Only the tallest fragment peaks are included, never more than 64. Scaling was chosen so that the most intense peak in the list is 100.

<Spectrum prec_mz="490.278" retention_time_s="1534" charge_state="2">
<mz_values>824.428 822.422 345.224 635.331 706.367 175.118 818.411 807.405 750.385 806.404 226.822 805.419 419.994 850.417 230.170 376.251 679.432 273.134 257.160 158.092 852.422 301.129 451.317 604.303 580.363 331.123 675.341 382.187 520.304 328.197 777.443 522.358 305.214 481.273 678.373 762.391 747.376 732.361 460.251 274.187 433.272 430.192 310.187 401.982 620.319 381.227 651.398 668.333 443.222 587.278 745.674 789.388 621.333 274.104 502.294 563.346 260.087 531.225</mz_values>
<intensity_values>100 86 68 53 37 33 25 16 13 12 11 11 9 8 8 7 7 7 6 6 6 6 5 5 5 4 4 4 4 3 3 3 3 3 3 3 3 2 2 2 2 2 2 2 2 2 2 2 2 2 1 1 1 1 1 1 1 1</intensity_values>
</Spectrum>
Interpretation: [+304.2071]-AGSDAVR
How sure: 0.99
Modifications: a TMTpro tag on the N-terminus
Theoretical neutral mass: 978.5419 Da
Matched intensity: 40%
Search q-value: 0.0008
Measured neutral mass: 978.541 Da
Order not shown by the fragments: none
Fragment annotation: 175.118 (y1); 274.187 (y2); 345.224 (y3); 460.251 (y4); 604.303 (y6); 376.251 (b1); 433.272 (b2); 520.304 (b3); 635.331 (b4); 706.367 (b5); 158.092 (y1-NH3); 257.160 (y2-NH3); 328.197 (y3-NH3); 443.222 (y4-NH3); 587.278 (y6-NH3); 502.294 (b3-H2O); 678.373 (a5); 481.273 (p-H2O++); 260.087 (internal GSD); 274.104 (internal SDA); 331.123 (internal GSDA); 305.214 (tag ion)

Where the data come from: The protein sample was treated with trypsin for digestion. Spectra were acquired on Orbitrap Fusion Lumos.